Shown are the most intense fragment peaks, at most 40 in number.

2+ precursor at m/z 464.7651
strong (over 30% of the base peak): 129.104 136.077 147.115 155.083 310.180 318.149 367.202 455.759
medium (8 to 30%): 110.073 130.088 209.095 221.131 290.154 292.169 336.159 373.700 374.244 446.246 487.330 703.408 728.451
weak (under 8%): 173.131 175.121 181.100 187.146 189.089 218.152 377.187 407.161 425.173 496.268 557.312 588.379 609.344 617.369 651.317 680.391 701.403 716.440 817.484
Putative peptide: QPDTIGGLK
Match probability: 99%
PTMs: none
Share of listed intensity explained: 29%
Backbone bonds with an ion: 5 of 8
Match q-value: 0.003
Stretches of unproven order: Q1-P2, G6-L8
Matched peaks: 129.104 is y1-H2O, 130.088 is y1-NH3, 147.115 is y1, 209.095 is b2-NH3, 374.244 is y4, 425.173 is b4-NH3, 455.759 is precursor-H2O++, 487.330 is y5, 588.379 is y6, 651.317 is b7-H2O, 703.408 is y7

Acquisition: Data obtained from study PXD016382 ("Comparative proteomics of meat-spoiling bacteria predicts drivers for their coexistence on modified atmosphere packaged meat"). Sample conditions: material: bacterial cells; medium: meat simulation medium; time: exponential growth phase. Digest: trypsin. Recorded with HCD fragmentation (instrument: Q Exactive HF-X).